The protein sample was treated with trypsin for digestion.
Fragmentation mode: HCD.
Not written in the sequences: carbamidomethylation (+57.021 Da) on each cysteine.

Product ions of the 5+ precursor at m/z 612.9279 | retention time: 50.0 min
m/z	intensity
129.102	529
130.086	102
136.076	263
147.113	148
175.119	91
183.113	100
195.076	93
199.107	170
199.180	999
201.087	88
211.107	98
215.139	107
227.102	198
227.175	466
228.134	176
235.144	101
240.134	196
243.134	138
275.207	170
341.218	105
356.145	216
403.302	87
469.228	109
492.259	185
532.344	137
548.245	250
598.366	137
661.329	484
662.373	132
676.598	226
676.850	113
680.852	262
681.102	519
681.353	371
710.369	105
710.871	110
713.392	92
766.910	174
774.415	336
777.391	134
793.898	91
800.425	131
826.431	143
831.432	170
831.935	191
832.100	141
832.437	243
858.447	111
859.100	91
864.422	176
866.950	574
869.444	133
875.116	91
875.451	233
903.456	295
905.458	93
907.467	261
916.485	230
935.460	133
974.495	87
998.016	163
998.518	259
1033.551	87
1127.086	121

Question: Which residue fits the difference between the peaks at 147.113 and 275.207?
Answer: Between the peaks lies a gap of 128.094, matching lysine (K), for which the residue mass is 128.095.

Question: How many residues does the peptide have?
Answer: 25 amino acid residues.

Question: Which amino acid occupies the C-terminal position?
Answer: K (lysine).

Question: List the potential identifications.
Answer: ILNPEEIEKYVAEIEKEKEEN(deam)EKKK (prob. 99%)

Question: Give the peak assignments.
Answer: 129.102 y1-H2O, 130.086 y1-NH3, 136.076 Imm-Y, 147.113 y1, 199.180 a2, 227.175 b2, 275.207 y2, 341.218 b3, 356.145 internal-PEE, 403.302 y3, 469.228 internal-PEEI, 532.344 y4, 710.369 y11++, 710.871 y11++ isotope, 766.910 y12++, 831.432 y13++, 831.935 y13++ isotope, 832.100 y20+++, 832.437 y20+++ isotope, 866.950 y14++, 875.116 y21+++, 875.451 y21+++ isotope, 905.458 y7, 907.467 y22+++, 916.485 y15++, 998.016 y16++, 998.518 y16++ isotope, 1033.551 y8

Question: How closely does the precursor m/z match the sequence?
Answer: Using the theoretical m/z of 612.9256, one obtains an error of +3.8 ppm.